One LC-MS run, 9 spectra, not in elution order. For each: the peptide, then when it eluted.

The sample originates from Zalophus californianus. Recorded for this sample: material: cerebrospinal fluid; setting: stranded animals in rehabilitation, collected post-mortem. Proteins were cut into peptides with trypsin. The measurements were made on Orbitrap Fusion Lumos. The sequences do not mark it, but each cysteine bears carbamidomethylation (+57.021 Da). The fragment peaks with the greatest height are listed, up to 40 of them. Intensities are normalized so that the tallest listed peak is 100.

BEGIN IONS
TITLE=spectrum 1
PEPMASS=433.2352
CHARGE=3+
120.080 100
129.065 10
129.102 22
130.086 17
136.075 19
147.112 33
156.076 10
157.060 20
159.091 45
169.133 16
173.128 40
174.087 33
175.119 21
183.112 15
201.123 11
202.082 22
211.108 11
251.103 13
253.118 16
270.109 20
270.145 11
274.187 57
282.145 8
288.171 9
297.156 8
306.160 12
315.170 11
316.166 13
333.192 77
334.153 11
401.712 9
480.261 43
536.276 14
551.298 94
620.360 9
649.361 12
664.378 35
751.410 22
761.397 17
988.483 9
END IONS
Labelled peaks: 175.12 (y1); 274.19 (y2); 536.28 (y4); 649.36 (y5); 988.48 (y8); 316.17 (b6-H2O^2+); 120.08 (Imm-F)
Ranking: {"LPVSDHIFDVR": 0.99}
RT (min): 53.0

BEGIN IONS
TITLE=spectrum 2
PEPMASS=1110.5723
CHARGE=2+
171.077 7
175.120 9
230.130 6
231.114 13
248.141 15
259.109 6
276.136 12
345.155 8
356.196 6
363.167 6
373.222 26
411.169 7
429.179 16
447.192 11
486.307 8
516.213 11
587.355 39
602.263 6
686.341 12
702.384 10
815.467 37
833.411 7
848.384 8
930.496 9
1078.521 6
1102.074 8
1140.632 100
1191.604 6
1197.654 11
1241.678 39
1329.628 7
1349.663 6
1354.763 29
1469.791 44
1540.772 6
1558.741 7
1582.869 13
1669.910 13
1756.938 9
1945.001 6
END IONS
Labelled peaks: 175.12 (y1); 373.22 (y3); 486.31 (y4); 587.36 (y5); 702.38 (y6); 815.47 (y7); 930.50 (y8); 1140.63 (y10); 1241.68 (y11); 1354.76 (y12); 1469.79 (y13); 1582.87 (y14); 1669.91 (y15); 1756.94 (y16); 276.14 (b2); 363.17 (b3); 1945.00 (b18); 356.20 (y3-NH3); 259.11 (b2-NH3); 345.16 (b3-H2O); 447.19 (b4-NH3); 848.38 (b8-H2O); 248.14 (a2); 1102.07 (precursor-NH3^2+)
Ranking: {"QFSTSSIDLTPLDIDTLPTR": 0.99}
RT (min): 72.1

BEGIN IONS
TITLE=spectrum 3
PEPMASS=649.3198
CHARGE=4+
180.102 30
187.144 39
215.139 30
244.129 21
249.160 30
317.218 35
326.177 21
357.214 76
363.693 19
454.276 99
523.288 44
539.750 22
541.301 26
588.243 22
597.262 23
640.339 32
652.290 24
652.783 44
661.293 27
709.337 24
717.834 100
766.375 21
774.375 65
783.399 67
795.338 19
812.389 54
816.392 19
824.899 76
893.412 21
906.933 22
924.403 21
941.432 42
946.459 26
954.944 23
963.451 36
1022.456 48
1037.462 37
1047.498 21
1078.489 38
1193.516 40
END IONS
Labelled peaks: 317.22 (y3); 454.28 (y4); 640.34 (y6); 812.39 (y8); 941.43 (y9); 1078.49 (y10); 539.75 (y10^2+); 1193.52 (y11); 597.26 (y11^2+); 661.29 (y12^2+); 717.83 (y13^2+); 774.38 (y14^2+); 824.90 (y15^2+); 963.45 (y18^2+); 244.13 (b2); 357.21 (b3); 541.30 (b5); 363.69 (b7^2+); 783.40 (b8); 946.46 (b9); 924.40 (y9-NH3); 652.29 (y12-H2O^2+); 652.78 (y12-NH3^2+); 816.39 (y15-NH3^2+); 954.94 (y18-NH3^2+); 523.29 (b5-H2O); 326.18 (b6-H2O^2+); 766.38 (b8-NH3); 187.14 (internal-TL-CO); 215.14 (internal-TL)
Ranking: {"KDLPSQGGYTLLQDHEGDADHGLK": 0.99}
RT (min): 44.0

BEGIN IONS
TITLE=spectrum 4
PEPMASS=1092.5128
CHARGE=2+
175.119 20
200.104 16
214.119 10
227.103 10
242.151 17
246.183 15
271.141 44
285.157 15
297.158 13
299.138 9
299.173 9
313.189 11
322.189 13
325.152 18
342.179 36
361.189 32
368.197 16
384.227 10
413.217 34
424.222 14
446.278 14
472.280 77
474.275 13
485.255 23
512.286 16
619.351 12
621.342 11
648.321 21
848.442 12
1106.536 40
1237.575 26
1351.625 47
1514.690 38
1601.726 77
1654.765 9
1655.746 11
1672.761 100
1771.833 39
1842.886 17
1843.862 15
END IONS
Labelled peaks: 175.12 (y1); 322.19 (y2); 485.26 (y3); 648.32 (y4); 848.44 (y6); 1106.54 (y9); 1237.58 (y10); 1351.63 (y11); 1514.69 (y12); 1601.73 (y13); 1672.76 (y14); 1771.83 (y15); 1842.89 (y16); 271.14 (b3); 342.18 (b4); 413.22 (b5); 512.29 (b6); 1654.77 (y14-H2O); 1655.75 (y14-NH3); 325.15 (b4-NH3); 200.10 (internal-AQ); 242.15 (internal-AAV); 313.19 (internal-AAVA)
Ranking: {"AAQAAVASYNMGSNSLYYFR": 0.99}
RT (min): 64.9

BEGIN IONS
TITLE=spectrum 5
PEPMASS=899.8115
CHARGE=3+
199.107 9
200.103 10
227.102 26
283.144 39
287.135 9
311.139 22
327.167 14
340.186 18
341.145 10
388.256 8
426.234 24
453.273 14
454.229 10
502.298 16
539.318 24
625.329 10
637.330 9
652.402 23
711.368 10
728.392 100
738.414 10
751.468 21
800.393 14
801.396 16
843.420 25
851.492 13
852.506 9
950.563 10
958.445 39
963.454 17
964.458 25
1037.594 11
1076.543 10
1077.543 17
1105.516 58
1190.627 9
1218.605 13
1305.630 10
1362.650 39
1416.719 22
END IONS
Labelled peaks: 388.26 (y3); 502.30 (y4); 728.39 (y6); 843.42 (y7); 958.45 (y8); 1105.52 (y9); 1218.61 (y10); 1305.63 (y11); 1362.65 (y12); 200.10 (b3); 625.33 (b8); 738.41 (b9); 851.49 (b10); 950.56 (b11); 711.37 (y6-NH3); 199.11 (internal-PE-CO); 227.10 (internal-PE); 287.14 (internal-TAN); 327.17 (internal-APGT); 341.15 (internal-PEN); 426.23 (internal-PGTAV); 454.23 (internal-PENL); 539.32 (internal-PGTAVL)
Ranking: {"GAAPGTAVLLVTANVGSLFDDPENLQK": 0.99}
RT (min): 76.7

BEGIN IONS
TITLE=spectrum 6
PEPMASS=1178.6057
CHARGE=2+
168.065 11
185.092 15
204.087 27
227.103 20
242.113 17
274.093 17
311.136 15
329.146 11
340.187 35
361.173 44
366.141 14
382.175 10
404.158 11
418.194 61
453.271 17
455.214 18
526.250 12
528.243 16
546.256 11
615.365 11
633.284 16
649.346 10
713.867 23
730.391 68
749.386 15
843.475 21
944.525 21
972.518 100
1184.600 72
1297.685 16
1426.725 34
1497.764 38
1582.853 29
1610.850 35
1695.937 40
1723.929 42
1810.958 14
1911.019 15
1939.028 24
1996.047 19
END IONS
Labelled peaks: 361.17 (y4); 418.19 (y5); 546.26 (y6); 633.28 (y7); 615.37 (b5); 730.39 (b6); 843.48 (b7); 972.52 (b8); 1184.60 (b10); 1297.69 (b11); 649.35 (b11^2+); 1426.73 (b12); 713.87 (b12^2+); 1497.76 (b13); 749.39 (b13^2+); 1610.85 (b14); 1723.93 (b15); 1810.96 (b16); 1939.03 (b17); 1996.05 (b18); 528.24 (y6-H2O); 944.53 (a8); 1582.85 (a14); 1695.94 (a15); 1911.02 (a17); 185.09 (internal-PS); 227.10 (internal-EP); 242.11 (internal-GPS); 329.15 (internal-GPSS); 340.19 (internal-IEP); 455.21 (internal-DIEP); 526.25 (internal-PDIEA)
Ranking: {"RFPTIDIEPDIEALLSQGPSSA": 0.99}
RT (min): 77.2

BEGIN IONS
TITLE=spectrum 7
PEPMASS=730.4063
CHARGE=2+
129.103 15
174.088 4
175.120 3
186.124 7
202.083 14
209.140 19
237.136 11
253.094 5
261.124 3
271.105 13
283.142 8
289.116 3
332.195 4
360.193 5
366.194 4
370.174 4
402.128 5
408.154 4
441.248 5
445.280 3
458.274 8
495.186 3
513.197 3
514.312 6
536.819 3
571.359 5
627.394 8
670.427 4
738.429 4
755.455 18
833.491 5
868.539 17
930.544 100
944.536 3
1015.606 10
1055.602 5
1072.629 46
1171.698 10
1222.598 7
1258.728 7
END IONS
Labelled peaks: 514.31 (y4); 627.39 (y5); 755.46 (y6); 868.54 (y7); 1015.61 (y8); 1072.63 (y9); 536.82 (y9^2+); 1171.70 (y10); 1258.73 (y11); 202.08 (b2); 289.12 (b3); 129.10 (y1-H2O); 738.43 (y6-NH3); 1055.60 (y9-NH3); 271.11 (b3-H2O); 370.17 (b4-H2O); 174.09 (a2)
Ranking: {"NSSVGFIQLNRPK": 0.99}
Another precursor seems to contribute: DDNGKPYVLPSVR [z=2] - 175.12 (y1); 402.13 (b4); 458.27 (y4); 571.36 (y5); 670.43 (y6); 833.49 (y7); 930.54 (y8)
RT (min): 44.1

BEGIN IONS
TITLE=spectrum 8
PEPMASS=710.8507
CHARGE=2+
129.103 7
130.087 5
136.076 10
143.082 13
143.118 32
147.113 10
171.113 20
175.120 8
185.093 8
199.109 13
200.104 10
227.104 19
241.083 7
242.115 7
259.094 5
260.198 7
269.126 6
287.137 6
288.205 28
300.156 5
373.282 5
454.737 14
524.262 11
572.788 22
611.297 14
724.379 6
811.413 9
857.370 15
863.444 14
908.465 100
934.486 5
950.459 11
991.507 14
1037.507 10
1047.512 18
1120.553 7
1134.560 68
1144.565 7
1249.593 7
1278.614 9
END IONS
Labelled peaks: 175.12 (y1); 524.26 (y3); 611.30 (y4); 724.38 (y5); 811.41 (y6); 908.47 (y7); 454.74 (y7^2+); 1037.51 (y8); 1134.56 (y9); 1278.61 (y11); 143.08 (b2); 200.10 (b3); 287.14 (b4); 269.13 (b4-H2O); 185.09 (internal-SP); 199.11 (internal-PE-CO); 227.10 (internal-PE); 242.12 (internal-GSP); 136.08 (Imm-Y)
Ranking: {"AAGSPEPSISWYR": 0.99}
RT (min): 53.0

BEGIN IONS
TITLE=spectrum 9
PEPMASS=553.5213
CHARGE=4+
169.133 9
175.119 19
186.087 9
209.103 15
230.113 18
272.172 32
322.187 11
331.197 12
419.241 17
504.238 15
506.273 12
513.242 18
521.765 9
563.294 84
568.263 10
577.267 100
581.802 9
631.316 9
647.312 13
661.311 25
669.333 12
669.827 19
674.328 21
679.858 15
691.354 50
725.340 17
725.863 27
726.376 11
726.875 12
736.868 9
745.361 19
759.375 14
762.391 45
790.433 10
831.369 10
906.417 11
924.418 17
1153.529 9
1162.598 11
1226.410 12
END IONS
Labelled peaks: 175.12 (y1); 322.19 (y2); 419.24 (y3); 506.27 (y4); 563.29 (y5); 691.35 (y6); 762.39 (y7); 230.11 (b2); 513.24 (b9^2+); 1153.53 (b11); 577.27 (b11^2+); 661.31 (b13^2+); 725.34 (b14^2+); 674.33 (y6-NH3); 745.36 (y7-NH3); 568.26 (b11-H2O^2+); 186.09 (internal-QG)
Ranking: {"TQKEEHGSQAGPAQAQGSPFR": 0.99}
RT (min): 27.4